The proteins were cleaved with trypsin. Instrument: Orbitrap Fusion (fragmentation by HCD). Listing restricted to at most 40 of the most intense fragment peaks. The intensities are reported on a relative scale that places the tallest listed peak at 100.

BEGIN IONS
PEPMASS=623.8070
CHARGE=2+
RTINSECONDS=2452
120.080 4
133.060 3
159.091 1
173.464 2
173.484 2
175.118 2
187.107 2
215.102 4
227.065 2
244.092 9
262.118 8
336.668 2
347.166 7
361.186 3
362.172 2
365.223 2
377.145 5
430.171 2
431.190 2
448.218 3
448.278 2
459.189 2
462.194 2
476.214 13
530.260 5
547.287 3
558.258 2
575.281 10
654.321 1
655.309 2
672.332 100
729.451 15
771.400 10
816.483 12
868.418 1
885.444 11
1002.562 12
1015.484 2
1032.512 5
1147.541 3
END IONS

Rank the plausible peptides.
VDFNVPLDGDR
Assignment confidence: near certain

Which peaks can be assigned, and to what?
- 120.080: imm F
- 175.118: y1
- 187.107: a2
- 215.102: b2
- 262.118: internal-FN
- 336.668: y6^2
- 347.166: y3
- 361.186: internal-FNV
- 362.172: b3
- 377.145: internal-DFN
- 448.218: a4
- 459.189: b4-17
- 462.194: y4
- 476.214: b4
- 547.287: a5
- 558.258: b5-17
- 575.281: b5
- 654.321: b6-18
- 655.309: b6-17
- 672.332: b6
- 771.400: y7
- 868.418: y8-17
- 885.444: y8
- 1015.484: y9-17
- 1032.512: y9
- 1147.541: y10
Another precursor seems to contribute: DQWSPALTISK/2 at m/z 623.33, with b2 244.092, b3 430.171, y4 448.278, y7 729.451, y8 816.483, y9 1002.562